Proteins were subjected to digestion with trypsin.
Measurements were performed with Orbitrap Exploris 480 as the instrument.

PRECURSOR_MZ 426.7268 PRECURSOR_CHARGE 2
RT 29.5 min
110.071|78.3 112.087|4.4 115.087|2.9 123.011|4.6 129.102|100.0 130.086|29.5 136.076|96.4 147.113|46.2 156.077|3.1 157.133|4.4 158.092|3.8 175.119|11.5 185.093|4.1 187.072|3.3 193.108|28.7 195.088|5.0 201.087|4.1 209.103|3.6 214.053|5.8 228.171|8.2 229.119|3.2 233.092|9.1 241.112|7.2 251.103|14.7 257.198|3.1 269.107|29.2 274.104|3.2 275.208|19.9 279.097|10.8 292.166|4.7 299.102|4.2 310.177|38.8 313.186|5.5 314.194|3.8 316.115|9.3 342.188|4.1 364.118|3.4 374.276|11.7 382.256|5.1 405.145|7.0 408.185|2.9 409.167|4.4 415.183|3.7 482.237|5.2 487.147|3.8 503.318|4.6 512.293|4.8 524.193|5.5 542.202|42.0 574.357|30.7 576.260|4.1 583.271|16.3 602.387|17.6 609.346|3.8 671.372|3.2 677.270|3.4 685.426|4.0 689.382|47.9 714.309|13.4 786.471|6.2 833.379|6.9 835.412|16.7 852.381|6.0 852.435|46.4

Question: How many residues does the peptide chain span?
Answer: It has 7 residues.

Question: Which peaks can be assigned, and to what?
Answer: y1-H2O = 129.102 | y1-NH3 = 130.086 | immonium Y = 136.076 | y1 = 147.113 | a2 = 251.103 | y2-H2O = 257.198 | y2 = 275.208 | b2 = 279.097 | internal-DAE = 316.115 | y3 = 374.276 | internal-DAEV = 415.183 | y4 = 503.318 | y5 = 574.357 | y6-H2O = 671.372 | y6 = 689.382

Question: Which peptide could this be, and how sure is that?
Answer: YDAEVKK (prob. 99%)

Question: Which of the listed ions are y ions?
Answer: y1, y2, y3, y4, y5 and y6.